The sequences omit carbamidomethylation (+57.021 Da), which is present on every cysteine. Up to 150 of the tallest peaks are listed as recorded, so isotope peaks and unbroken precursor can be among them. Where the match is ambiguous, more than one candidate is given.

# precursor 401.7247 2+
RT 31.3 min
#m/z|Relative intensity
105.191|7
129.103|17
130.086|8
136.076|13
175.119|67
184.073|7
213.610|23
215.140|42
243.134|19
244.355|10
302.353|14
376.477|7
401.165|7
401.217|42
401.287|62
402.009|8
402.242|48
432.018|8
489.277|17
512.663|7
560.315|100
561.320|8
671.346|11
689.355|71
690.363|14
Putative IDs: {"IEASNIR": "very high, 99%"}
Bond coverage: 4 of 6; Species: Saccharomyces cerevisiae; Measured neutral mass: 801.435 Da; Order not fixed by the main ion series: S4-I6
Ion assignments:
175.119: y1
215.140: a2
243.134: b2
489.277: y4
560.315: y5
561.320: y5 iso1
671.346: y6-H2O
689.355: y6
690.363: y6 iso1

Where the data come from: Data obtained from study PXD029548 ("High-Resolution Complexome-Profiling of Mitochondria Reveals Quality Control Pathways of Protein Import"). Derived from Saccharomyces cerevisiae. Recorded for this sample: material: isolated mitochondria; extract: digitonin-solubilised protein complexes, blue native gel slice; fraction: gel slice 113. Proteins were proteolysed with trypsin. The instrument used was Orbitrap Exploris 480.